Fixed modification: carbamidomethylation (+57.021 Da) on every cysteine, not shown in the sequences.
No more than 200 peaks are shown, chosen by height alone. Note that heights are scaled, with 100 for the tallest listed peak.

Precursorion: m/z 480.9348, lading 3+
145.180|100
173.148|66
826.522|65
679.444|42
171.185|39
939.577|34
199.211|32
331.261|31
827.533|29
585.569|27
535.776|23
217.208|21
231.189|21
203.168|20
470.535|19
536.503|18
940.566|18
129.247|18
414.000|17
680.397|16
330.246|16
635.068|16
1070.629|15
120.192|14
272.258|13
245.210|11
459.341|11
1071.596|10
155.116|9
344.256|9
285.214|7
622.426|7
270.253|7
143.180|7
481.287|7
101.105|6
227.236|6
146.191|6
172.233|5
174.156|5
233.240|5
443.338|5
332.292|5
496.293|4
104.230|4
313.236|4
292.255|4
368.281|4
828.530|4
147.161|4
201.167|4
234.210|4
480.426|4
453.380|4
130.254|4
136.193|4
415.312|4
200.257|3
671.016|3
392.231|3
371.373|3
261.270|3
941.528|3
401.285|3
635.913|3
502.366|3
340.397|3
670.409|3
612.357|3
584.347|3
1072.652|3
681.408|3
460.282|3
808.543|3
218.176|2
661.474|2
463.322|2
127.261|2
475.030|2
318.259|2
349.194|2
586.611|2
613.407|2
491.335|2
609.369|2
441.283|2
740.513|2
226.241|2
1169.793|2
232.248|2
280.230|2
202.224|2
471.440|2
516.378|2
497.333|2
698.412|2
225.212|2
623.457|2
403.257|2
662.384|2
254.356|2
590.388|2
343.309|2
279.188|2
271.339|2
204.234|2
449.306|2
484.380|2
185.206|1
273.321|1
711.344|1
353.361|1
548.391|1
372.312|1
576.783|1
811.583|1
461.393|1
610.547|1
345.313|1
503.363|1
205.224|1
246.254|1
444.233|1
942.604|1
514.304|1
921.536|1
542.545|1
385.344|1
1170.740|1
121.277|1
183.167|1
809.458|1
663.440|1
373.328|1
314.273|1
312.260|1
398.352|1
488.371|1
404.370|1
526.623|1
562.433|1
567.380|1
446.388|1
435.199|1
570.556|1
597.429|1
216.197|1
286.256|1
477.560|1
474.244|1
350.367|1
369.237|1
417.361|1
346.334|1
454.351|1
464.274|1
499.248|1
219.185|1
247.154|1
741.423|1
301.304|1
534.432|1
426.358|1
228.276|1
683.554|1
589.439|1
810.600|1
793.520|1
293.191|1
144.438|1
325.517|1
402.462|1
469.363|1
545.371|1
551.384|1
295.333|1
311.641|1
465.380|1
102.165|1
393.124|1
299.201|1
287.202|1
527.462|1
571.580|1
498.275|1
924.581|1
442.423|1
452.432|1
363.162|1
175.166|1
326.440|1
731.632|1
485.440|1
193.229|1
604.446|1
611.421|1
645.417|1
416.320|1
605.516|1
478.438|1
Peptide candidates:
* TAVVMLFGYKPSK - 0.60
Observed mass: 1439.783 Da
Ion assignments: 441.283 y4-H2O; 921.536 y8-H2O

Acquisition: The sample: run type: standard. How were the ions fragmented? By HCD. Origin: chemical peptide synthesis.